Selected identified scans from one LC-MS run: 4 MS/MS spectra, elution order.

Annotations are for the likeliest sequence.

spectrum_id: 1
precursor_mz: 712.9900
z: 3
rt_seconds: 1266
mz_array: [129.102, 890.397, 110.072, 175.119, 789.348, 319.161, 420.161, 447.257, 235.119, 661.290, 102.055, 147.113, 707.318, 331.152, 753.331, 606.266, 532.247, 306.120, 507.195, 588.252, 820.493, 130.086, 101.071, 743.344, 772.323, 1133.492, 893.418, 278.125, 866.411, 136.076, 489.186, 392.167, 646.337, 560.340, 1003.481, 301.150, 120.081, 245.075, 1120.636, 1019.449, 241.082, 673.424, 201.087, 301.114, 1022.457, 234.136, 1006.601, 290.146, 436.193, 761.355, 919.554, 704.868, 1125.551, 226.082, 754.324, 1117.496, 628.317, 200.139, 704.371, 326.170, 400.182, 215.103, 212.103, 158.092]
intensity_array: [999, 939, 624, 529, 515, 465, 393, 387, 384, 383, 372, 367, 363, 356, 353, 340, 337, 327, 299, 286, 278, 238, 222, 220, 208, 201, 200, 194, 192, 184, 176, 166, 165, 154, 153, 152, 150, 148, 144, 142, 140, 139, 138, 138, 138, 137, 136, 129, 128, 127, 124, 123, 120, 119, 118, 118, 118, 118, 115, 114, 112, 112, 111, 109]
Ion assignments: 175.119 y1, 290.146 y2, 532.247 y4, 661.290 y5, 331.152 y5(2+), 789.348 y6, 1003.481 y8, 235.119 b2, 436.193 b4, 646.337 b6, 761.355 b7, 890.397 b8, 1019.449 b9, 1133.492 b10, 158.092 y1-17, 772.323 y6-17, 628.317 b6-18, 743.344 b7-18, 326.170 int(PLD), 101.071 imm(Q), 102.055 imm(E), 110.072 imm(H)
Best candidate: HPNSPLDEENLTQENQDR as its M+1 isotope
P(correct): 90%
Monoisotopic mass: 2134.9516 Da
Measured neutral mass: 2135.948 Da (M+1 peak)

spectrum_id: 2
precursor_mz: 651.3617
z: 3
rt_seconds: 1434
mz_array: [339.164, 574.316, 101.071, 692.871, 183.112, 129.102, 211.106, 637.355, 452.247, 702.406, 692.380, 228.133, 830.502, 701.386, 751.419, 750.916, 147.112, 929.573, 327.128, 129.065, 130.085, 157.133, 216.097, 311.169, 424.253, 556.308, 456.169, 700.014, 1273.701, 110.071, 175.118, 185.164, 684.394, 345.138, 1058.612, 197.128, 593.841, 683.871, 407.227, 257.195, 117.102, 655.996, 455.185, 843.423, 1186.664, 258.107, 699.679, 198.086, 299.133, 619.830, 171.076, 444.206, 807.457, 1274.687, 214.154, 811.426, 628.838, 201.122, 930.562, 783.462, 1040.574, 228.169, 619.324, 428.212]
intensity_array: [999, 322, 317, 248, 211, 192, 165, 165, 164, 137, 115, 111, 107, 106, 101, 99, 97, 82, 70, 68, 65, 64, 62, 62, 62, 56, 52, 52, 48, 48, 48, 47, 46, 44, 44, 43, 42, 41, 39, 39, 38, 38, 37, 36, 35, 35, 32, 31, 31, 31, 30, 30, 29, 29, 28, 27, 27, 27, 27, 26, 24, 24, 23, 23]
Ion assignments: 147.112 y1, 574.316 y6, 702.406 y7, 830.502 y8, 929.573 y9, 1058.612 y10, 1186.664 y12, 593.841 y12(2+), 1273.701 y13, 637.355 y13(2+), 701.386 y14(2+), 750.916 y15(2+), 807.457 y16(2+), 211.106 b2, 339.164 b3, 452.247 b4, 129.102 y1-18, 130.085 y1-17, 228.169 y2-18, 556.308 y6-18, 684.394 y7-18, 628.838 y13-17(2+), 692.380 y14-18(2+), 692.871 y14-17(2+), 183.112 a2, 311.169 a3, 424.253 a4, 129.065 int(GA), 198.086 int(QS-18), 216.097 int(QS), 228.133 int(VQ), 257.195 int(KK), 258.107 int(GAE), 345.138 int(SGAE), 428.212 int(PGSSV), 101.071 imm(Q), 751.419 y15(2+)+i
Best candidate: (pyro)-QVQLVQSGAEVKKPGSSVK
P(correct): 90%
Monoisotopic mass: 1951.0738 Da
Precursor error: -5.4 ppm
Measured neutral mass: 1951.063 Da

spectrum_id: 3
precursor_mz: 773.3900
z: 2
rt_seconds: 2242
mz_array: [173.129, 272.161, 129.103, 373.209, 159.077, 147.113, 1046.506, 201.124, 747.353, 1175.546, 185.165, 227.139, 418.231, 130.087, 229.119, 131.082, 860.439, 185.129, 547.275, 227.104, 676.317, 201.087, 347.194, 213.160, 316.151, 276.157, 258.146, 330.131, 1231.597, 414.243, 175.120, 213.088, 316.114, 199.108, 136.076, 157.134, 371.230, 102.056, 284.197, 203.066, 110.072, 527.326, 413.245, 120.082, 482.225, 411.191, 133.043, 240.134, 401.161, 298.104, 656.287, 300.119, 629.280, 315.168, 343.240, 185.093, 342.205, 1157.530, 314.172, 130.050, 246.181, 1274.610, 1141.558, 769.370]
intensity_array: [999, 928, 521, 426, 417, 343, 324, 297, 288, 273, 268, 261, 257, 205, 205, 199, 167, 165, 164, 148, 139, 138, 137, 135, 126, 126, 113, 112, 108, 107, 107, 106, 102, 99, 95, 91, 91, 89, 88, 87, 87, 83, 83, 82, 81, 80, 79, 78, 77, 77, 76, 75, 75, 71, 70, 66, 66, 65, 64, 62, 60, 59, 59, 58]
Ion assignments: 147.113 y1, 276.157 y2, 347.194 y3, 418.231 y4, 547.275 y5, 676.317 y6, 747.353 y7, 860.439 y8, 1046.506 y10, 1175.546 y11, 1274.610 y12, 159.077 b2, 272.161 b3, 371.230 b4, 129.103 y1-18, 130.087 y1-17, 258.146 y2-18, 1157.530 y11-18, 131.082 a2, 284.197 int(ALV), 298.104 int(EGE-18), 314.172 int(EIA), 316.114 int(EGE), 330.131 int(AEE), 342.205 int(LVE), 102.056 imm(E)
Best candidate: SALVEGEIAEEAAEK
P(correct): 99%
Monoisotopic mass: 1544.7570 Da
Precursor error: +5.5 ppm
Measured neutral mass: 1544.765 Da

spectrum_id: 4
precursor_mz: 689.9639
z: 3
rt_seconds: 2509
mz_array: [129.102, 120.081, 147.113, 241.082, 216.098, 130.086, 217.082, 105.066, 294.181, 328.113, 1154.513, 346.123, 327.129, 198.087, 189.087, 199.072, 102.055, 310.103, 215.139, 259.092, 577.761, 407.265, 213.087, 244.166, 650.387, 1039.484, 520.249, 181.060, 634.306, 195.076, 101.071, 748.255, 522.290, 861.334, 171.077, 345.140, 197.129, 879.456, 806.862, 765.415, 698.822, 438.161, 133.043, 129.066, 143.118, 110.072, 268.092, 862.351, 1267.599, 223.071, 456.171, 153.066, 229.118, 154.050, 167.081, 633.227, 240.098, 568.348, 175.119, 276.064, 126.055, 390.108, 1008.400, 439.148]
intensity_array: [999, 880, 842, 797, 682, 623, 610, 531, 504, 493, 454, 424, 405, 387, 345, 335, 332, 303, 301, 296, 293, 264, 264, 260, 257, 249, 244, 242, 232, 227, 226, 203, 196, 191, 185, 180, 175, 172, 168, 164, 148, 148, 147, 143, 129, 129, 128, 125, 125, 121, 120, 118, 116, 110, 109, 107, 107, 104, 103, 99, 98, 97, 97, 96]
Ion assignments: 147.113 y1, 294.181 y2, 407.265 y3, 522.290 y4, 650.387 y5, 765.415 y6, 879.456 y7, 1039.484 y8, 520.249 y8(2+), 1154.513 y9, 577.761 y9(2+), 1267.599 y10, 634.306 y10(2+), 698.822 y11(2+), 806.862 y13(2+), 241.082 b2, 328.113 b3, 456.171 b4, 129.102 y1-18, 130.086 y1-17, 223.071 b2-18, 310.103 b3-18, 438.161 b4-18, 439.148 b4-17, 213.087 a2, 189.087 int(ES-28), 198.087 int(SQ-18), 199.072 int(ES-18), 216.098 int(SQ), 217.082 int(ES), 229.118 int(ID), 259.092 int(EE), 276.064 int(DC(cam)), 327.129 int(ESQ-18), 345.140 int(ESQ), 346.123 int(SEE), 390.108 int(DC(cam)N), 101.071 imm(Q), 102.055 imm(E), 120.081 imm(F), 133.043 imm(C(cam))
Best candidate: (pyro)-QESQSEEIDC(cam)NDKDLFK
P(correct): 99%
Monoisotopic mass: 2066.8739 Da
Precursor error: -1.9 ppm
Measured neutral mass: 2066.870 Da

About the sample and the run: The sample originates from Homo sapiens. Cell culture supernatant of untreated PBMCs; proteins digested and analysed by shotgun LC-MS/MS on a Q Exactive. Sample details: material: peripheral blood mononuclear cell culture supernatant; treatment: untreated control; extract: secreted proteins; method: Q Exactive shotgun proteomics. For these spectra the fragmentation method was HCD.